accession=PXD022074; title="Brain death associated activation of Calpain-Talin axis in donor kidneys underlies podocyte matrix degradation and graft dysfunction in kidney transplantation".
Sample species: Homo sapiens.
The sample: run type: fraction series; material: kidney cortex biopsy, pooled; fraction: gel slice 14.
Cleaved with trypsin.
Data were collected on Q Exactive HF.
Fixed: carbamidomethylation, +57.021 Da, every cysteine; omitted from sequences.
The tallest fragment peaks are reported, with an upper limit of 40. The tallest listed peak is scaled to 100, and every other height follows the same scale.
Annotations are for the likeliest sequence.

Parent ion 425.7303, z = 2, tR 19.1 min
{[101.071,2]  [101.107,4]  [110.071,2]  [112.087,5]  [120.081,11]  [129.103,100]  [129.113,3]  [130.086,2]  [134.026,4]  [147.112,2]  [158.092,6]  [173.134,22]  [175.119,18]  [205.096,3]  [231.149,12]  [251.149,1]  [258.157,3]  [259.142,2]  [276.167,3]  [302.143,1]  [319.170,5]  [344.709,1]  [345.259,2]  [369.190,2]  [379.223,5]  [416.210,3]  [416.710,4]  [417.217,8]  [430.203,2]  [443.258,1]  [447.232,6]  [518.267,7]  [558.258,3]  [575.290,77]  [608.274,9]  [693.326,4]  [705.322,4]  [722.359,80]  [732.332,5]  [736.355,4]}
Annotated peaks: 175.119 y1 | 319.170 y3 | 447.232 y4 | 518.267 y5 | 575.290 y6 | 722.359 y7 | 158.092 y1-NH3 | 302.143 y3-NH3 | 430.203 y4-NH3 | 558.258 y6-NH3 | 259.142 b2-NH3 | 101.107 a1 | 417.217 p-NH3++ | 205.096 internal FG | 101.071 imm(Q) | 112.087 imm(R-NH3) | 120.081 imm(F) | 129.113 imm(R)
Top candidate: KFGAQGSR
Confidence: almost certain, 99%
Molecular formula: C36H59N13O11; Intensity explained: 55%; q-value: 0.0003; Protein match: N-acetylgalactosamine kinase (GALK2, Q01415); Position in protein: 391-398; Taxon: Homo sapiens; Precursor neutral mass: 849.446 Da; Order not shown by the fragments: G6-S7